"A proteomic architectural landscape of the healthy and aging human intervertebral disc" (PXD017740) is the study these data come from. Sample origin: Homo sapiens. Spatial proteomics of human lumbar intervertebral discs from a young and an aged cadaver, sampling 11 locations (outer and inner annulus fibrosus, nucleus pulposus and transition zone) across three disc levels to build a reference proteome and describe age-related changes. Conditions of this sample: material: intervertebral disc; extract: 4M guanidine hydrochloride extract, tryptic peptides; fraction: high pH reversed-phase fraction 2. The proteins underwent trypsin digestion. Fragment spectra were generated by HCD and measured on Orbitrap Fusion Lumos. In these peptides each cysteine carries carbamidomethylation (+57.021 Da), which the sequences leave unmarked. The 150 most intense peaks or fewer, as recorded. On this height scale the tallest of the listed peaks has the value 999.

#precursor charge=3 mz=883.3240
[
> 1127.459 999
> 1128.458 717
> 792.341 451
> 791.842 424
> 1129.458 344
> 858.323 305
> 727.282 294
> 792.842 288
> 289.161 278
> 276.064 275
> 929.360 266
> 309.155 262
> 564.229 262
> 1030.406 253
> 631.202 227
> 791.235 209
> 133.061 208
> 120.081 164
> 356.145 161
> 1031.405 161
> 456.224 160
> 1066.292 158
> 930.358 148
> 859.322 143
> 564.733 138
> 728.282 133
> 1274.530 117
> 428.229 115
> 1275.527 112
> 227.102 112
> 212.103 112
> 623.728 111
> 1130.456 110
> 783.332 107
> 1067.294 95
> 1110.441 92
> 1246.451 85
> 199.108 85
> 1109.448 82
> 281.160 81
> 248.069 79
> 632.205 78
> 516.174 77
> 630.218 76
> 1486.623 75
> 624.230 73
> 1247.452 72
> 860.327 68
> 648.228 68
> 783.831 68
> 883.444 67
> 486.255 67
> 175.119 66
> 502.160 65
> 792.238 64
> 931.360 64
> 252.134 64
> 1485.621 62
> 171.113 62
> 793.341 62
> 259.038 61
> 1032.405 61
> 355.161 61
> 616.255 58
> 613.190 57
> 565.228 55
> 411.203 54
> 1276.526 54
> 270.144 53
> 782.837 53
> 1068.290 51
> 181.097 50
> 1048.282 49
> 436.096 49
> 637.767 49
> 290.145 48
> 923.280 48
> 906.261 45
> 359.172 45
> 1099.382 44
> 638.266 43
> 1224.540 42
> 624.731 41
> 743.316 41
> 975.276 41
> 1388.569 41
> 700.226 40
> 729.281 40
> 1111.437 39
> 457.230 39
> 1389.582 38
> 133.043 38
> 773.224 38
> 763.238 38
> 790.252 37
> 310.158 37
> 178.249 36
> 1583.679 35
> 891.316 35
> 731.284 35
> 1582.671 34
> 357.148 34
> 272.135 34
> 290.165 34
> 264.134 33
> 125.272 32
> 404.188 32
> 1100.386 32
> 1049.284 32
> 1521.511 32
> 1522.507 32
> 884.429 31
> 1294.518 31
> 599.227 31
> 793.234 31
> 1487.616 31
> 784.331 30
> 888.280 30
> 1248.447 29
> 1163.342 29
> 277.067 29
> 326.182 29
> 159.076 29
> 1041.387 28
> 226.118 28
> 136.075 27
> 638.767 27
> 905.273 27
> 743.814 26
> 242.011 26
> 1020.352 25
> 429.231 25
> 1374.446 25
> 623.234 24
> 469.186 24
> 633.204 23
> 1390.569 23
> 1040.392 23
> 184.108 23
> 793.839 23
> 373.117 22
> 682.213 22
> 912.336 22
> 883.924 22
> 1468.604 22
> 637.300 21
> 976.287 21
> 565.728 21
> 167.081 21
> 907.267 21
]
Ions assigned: 120.081 (immonium F), 133.043 (immonium C(cam)), 136.075 (immonium Y), 171.113 (internal PT-28), 175.119 (y1), 181.097 (internal PT-18), 184.108 (internal PN-28), 199.108 (internal PT), 212.103 (internal PN), 227.102 (internal PQ(deam)), 248.069 (a2), 252.134 (internal PTA-18), 270.144 (internal PTA), 272.135 (y2-17), 276.064 (b2), 277.067 (b2 13C), 289.161 (y2), 290.165 (y2 13C), 309.155 (internal PPN), 310.158 (internal PPN 13C), 356.145 (internal PQ(deam)E), 357.148 (internal PQ(deam)E 13C), 359.172 (internal PNF), 373.117 (b3), 404.188 (y3), 436.096 (internal CDC), 456.224 (internal PPNF), 457.230 (internal PPNF 13C), 469.186 (internal CPPN), 502.160 (b4), 516.174 (internal CPQ(deam)E), 613.190 (b5-18), 631.202 (b5), 632.205 (b5 13C), 633.204 (b5 13C2), 637.767 (y10^2+), 638.266 (y10^2+ 13C), 638.767 (y10^2+ 13C2), 727.282 (y5), 728.282 (y5 13C), 729.281 (y5 13C2), 743.316 (y12^2+), 743.814 (y12^2+ 13C), 763.238 (a6), 773.224 (b6-18), 782.837 (y13-18^2+), 783.332 (y13-17^2+), 783.831 (y13-17^2+ 13C), 784.331 (y13-17^2+ 13C2), 791.235 (b6), 791.842 (y13^2+), 792.238 (b6 13C), 792.341 (y13^2+ 13C), 792.842 (y13^2+ 13C2), 793.341 (y13^2+ 13C3), 858.323 (y6), 859.322 (y6 13C), 860.327 (y6 13C2), 906.261 (b7), 907.267 (b7 13C), 912.336 (y7-17), 929.360 (y7), 930.358 (y7 13C), 931.360 (y7 13C2), 1030.406 (y8), 1031.405 (y8 13C), 1032.405 (y8 13C2), 1048.282 (b8-18), 1049.284 (b8-18 13C), 1066.292 (b8), 1067.294 (b8 13C), 1068.290 (b8 13C2), 1109.448 (y9-18), 1110.441 (y9-17), 1111.437 (y9-17 13C), 1127.459 (y9), 1128.458 (y9 13C), 1129.458 (y9 13C2), 1130.456 (y9 13C3), 1163.342 (b9), 1274.530 (y10), 1275.527 (y10 13C), 1276.526 (y10 13C2), 1374.446 (b11), 1388.569 (y11), 1389.582 (y11 13C), 1468.604 (y12-17), 1485.621 (y12), 1486.623 (y12 13C), 1487.616 (y12 13C2), 1521.511 (b12), 1522.507 (b12 13C), 1582.671 (y13), 1583.679 (y13 13C)
Potential peptides:
  DCPQ(deam)ECDCPPNFPTAMYCDNR, probability 0.99
Chemical formula: C106H154N30O40S5
Precursor mass error: -1.5 ppm
Cleavages seen: 18 of 20
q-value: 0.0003
Species: Homo sapiens